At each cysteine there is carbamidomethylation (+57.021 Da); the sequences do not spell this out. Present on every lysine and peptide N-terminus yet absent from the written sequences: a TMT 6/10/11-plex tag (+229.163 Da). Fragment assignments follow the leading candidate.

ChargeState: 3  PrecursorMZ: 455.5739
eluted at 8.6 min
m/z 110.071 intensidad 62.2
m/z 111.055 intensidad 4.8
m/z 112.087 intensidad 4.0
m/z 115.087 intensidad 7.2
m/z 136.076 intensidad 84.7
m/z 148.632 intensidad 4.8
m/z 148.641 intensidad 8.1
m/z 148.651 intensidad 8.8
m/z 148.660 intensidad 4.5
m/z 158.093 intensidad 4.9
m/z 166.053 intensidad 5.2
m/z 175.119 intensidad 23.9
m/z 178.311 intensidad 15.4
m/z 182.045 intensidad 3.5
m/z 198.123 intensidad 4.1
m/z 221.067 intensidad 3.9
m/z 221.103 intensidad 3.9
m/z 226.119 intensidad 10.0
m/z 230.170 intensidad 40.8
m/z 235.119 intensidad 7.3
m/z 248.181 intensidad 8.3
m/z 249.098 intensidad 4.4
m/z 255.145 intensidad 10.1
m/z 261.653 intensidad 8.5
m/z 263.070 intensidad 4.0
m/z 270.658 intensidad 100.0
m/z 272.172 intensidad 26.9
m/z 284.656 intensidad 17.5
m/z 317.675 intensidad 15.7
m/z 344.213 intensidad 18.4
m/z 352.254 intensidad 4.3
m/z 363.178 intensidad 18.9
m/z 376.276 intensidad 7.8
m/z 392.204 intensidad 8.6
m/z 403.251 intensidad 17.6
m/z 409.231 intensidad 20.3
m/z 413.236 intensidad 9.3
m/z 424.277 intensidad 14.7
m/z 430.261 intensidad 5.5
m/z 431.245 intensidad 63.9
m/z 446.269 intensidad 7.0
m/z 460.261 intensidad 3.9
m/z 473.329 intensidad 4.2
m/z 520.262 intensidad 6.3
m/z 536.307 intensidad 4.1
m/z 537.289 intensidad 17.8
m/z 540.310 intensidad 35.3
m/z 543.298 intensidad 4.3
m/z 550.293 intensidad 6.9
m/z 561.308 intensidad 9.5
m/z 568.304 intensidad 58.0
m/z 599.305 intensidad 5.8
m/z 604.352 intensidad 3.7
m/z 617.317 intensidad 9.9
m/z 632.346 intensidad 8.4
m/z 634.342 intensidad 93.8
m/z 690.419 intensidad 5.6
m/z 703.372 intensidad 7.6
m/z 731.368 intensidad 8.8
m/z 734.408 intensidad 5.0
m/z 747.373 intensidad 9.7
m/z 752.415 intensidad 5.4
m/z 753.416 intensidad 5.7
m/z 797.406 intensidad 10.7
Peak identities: 175.12 = y(1) +R | 272.17 = y(2) +P | 409.23 = y(3) +H | 537.29 = y(4) +Q | 634.34 = y(5) +P | 317.68 = y(5)++ | 797.41 = y(6) +Y | 344.21 = b(1) +N | 431.25 = b(2) +S | 568.30 = b(3) +H | 284.66 = b(3)++ | 731.37 = b(4) +Y | 158.09 = y(1)-NH3 | 255.15 = y(2)-NH3 | 392.20 = y(3)-NH3 | 520.26 = y(4)-NH3 | 617.32 = y(5)-NH3 | 413.24 = b(2)-H2O | 550.29 = b(3)-H2O | 403.25 = a(2) | 540.31 = a(3) | 703.37 = a(4) | 198.12 = internal PQ-CO | 226.12 = internal PQ | 235.12 = internal HP | 363.18 = internal PQH | 110.07 = Imm-H | 112.09 = Imm-R-NH3 | 136.08 = Imm-Y | 230.17 = whole tag
Top hit: NSHYPQHPR [99%]
Modified residues: only the fixed ones
Formula: C57[13C]4H90N19[15N]O16
Calculated monoisotopic mass: 1363.6948 Da
Share of listed intensity explained: 70%
Cleavages seen: 8 of 8
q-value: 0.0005
Neutral mass: 1363.700 Da
Residues the ladder does not order: none

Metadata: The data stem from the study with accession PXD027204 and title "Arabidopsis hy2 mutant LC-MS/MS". Source species: Arabidopsis thaliana. Experimental condition: strain: Col-4; material: seedlings; genotype: wild type; medium: half-strength Murashige and Skoog, 1% sucrose, agar; fraction: 5. Cleavage enzyme: trypsin. Instrument: Orbitrap Fusion Lumos; fragmentation: HCD.